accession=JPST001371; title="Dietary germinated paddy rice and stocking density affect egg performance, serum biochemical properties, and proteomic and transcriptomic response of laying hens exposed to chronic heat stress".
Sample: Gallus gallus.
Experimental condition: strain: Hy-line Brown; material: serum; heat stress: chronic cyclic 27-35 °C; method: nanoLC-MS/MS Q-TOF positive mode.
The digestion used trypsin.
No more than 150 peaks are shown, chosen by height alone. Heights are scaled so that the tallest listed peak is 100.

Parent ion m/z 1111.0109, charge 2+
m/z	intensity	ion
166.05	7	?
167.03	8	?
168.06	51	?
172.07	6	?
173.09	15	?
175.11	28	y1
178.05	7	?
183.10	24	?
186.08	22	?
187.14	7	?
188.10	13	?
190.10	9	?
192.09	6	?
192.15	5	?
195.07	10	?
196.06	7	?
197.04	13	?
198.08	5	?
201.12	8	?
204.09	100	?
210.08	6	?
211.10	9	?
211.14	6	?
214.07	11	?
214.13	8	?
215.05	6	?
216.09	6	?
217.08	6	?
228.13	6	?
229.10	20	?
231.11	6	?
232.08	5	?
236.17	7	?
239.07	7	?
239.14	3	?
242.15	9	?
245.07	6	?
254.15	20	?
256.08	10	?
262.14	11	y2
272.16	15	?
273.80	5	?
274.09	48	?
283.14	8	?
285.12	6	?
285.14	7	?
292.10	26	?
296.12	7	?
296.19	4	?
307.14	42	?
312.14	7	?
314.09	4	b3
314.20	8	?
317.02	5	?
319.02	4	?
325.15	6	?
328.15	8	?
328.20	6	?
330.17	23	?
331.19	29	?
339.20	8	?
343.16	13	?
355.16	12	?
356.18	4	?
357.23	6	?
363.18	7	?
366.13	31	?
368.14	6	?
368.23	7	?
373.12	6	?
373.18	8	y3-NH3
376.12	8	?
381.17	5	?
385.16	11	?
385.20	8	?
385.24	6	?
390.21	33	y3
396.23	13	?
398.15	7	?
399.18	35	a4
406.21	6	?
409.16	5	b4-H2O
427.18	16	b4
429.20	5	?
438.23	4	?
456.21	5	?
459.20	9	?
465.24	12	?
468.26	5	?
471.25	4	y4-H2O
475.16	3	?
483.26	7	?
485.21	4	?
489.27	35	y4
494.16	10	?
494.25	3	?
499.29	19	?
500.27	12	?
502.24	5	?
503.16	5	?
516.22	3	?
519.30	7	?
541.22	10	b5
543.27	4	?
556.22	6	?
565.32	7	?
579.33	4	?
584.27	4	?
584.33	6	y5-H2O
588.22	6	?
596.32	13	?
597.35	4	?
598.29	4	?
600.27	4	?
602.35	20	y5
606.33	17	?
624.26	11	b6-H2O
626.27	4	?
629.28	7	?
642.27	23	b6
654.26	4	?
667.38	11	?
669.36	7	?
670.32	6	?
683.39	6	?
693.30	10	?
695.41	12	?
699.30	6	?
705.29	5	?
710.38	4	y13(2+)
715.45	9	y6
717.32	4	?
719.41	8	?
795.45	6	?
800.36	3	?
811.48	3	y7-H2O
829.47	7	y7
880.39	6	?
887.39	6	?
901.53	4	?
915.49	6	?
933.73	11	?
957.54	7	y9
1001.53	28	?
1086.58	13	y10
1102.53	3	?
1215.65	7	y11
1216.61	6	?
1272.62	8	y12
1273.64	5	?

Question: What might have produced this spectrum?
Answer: (pyro)-QSDINTC(cam)FGEEGANLIVQSR
Conf.: near certain, 99%

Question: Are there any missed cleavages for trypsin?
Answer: No missed cleavages.